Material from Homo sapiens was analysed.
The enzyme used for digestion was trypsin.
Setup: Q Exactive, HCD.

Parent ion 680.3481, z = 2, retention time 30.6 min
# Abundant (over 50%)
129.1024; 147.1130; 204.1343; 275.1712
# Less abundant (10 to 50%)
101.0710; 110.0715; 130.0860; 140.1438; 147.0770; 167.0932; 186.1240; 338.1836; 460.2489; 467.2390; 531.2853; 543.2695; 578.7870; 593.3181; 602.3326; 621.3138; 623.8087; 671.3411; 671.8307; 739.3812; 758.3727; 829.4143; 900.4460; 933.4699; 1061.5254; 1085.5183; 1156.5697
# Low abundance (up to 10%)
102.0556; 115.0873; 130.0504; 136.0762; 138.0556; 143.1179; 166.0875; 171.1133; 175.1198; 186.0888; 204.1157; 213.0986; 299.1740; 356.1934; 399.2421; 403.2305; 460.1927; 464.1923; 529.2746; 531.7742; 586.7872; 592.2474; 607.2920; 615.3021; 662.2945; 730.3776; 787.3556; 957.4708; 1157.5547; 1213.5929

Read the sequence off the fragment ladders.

A neutral mass of 1358.682 Da follows from the precursor at m/z 680.3481 with charge 2+.

Series: y; read from: C-terminus; start: water plus a proton (19.018):
y1 147.1130: +128.0952 = K
y2 204.1343: +57.0213 = G
y3 275.1712: +71.0369 = A
y4 403.2305: +128.0593 = Q
y5 460.2489: +57.0184 = G
y6 531.2853: +71.0364 = A
y7 602.3326: +71.0473 = A
y8 739.3812: +137.0486 = H
y9 933.4699: +194.0887 = H(+57.02)
y 1061.5254: +128.0555 = a gap that could be Q, or A + G
From the last y ion up to MH+: 298.16 = a gap of unknown composition

From a start of one proton (1.007), the b ions read from the N-terminal end:
b2 171.1133: +170.1060 = a gap that could be A + V, or G + L/I
b3 299.1740: +128.0607 = Q
b4 356.1934: +57.0194 = G
b6 621.3138: +265.1204 = a gap that could be H + Q
b7 758.3727: +137.0589 = H
b8 829.4143: +71.0416 = A
b9 900.4460: +71.0317 = A
b10 957.4708: +57.0248 = G
b11 1085.5183: +128.0475 = Q
b12 1156.5697: +71.0514 = A
b13 1213.5929: +57.0232 = G
Beyond the last b ion, up to the whole peptide (MH+, less water): 128.09 = K

Given the precursor mass, the b ion at 356.1934 and the y ion at 933.4699 break bonds that are 71.03 apart: A

The steps fix <gap 170.1060>QGAH[+57.0215]HAAGQAGK, where a mass stands for residues that they leave open.

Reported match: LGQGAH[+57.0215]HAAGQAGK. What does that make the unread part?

Gap 170.1060 -> LG (170.106)
Total: 1358.680 Da calculated, 1358.682 Da from the precursor.

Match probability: 90%
Peak annotations:
101.0710,Imm-Q
110.0715,Imm-H
129.1024,y1-H2O
130.0860,y1-NH3
143.1179,a2
147.1130,y1
171.1133,b2
186.0888,int. GQ
186.1240,y2-H2O
204.1343,y2
275.1712,y3
299.1740,b3
338.1836,b4-H2O
356.1934,b4
403.2305,y4
460.2489,y5
467.2390,y9 2+
531.2853,y6
543.2695,b11 2+
578.7870,b12 2+
586.7872,y12-NH3 2+
593.3181,a6
602.3326,y7
607.2920,b13 2+
615.3021,y13-NH3 2+
621.3138,b6
623.8087,y13 2+
671.3411,precursor-H2O 2+
671.8307,precursor-NH3 2+
730.3776,a7
739.3812,y8
758.3727,b7
829.4143,b8
900.4460,b9
933.4699,y9
957.4708,b10
1061.5254,y11
1085.5183,b11
1156.5697,b12
1213.5929,b13